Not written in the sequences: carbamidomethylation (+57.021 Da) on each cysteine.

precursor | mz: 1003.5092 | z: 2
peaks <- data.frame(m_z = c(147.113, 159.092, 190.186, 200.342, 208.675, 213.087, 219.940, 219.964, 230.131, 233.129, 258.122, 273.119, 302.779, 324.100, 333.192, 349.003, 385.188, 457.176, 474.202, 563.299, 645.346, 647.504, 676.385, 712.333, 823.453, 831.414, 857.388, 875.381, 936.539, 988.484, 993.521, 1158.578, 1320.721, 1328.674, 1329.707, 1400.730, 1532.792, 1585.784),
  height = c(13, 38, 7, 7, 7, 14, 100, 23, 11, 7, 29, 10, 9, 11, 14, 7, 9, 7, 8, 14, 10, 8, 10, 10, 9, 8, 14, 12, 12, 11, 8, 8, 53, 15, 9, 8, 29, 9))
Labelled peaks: y1 (147.11) | y5 (563.30) | y6 (676.39) | y7 (823.45) | y8 (936.54) | y12 (1320.72) | y14 (1532.79) | b2 (258.12) | b4 (474.20) | a2 (230.13) | int(PGMV) (385.19) | W immonium (159.09)
Top hit: WATDPDPGMVLFLSTIDK
Conf.: probable
Could also be: none found
Molecular formula: C92H140N20O28S
Calculated mass: 2004.9867 Da
Error: +8.6 ppm
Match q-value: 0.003
Protein: Division abnormally delayed protein (dally, Q24114)
Organism: Drosophila melanogaster
Measured neutral mass: 2005.004 Da
Order taken from the database: W1-A2, T3-D4, P5-D6, P7-V10, S14-D17

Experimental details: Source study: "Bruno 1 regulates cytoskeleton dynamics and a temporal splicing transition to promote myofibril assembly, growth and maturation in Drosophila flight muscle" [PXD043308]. The sample was obtained from Drosophila melanogaster. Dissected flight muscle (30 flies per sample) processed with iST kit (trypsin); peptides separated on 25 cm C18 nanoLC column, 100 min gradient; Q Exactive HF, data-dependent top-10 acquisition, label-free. Protein digestion was performed with trypsin. For these measurements the instrument was Q Exactive HF and fragmentation was done by HCD.